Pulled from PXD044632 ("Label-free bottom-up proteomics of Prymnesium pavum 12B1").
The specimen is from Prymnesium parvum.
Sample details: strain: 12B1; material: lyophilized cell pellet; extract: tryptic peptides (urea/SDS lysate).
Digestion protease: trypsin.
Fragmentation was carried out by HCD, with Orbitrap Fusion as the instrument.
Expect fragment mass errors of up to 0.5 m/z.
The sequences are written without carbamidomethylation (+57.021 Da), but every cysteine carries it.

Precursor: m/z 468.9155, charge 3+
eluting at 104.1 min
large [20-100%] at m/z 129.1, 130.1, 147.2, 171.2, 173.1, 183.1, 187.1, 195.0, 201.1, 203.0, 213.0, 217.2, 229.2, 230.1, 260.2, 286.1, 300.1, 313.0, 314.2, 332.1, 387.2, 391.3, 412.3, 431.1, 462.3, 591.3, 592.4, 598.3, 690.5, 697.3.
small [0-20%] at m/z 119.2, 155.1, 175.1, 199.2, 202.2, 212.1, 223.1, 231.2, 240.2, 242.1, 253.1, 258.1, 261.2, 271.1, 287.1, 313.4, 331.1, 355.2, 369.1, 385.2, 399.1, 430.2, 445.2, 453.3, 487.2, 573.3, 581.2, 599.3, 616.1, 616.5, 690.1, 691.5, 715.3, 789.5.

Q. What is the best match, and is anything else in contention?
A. TQTVGEVVEAMIK (0.99)

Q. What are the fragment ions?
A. 129.1 [y1-H2O], 147.2 [y1], 212.1 [b2-H2O], 230.1 [b2], 260.2 [y2], 314.2 [b3-NH3], 331.1 [b3], 391.3 [y3], 412.3 [b4-H2O], 430.2 [b4], 462.3 [y4], 487.2 [b5], 573.3 [b11 2+ or y5-H2O], 591.3 [y5], 592.4 [y5 13C], 690.5 [y6], 691.5 [y6 13C], 715.3 [b7], 789.5 [y7]

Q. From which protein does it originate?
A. Uncharacterized protein (AB1Y20_006965, A0AB34J1V7), residues 1232 to 1244.

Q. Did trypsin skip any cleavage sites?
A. No.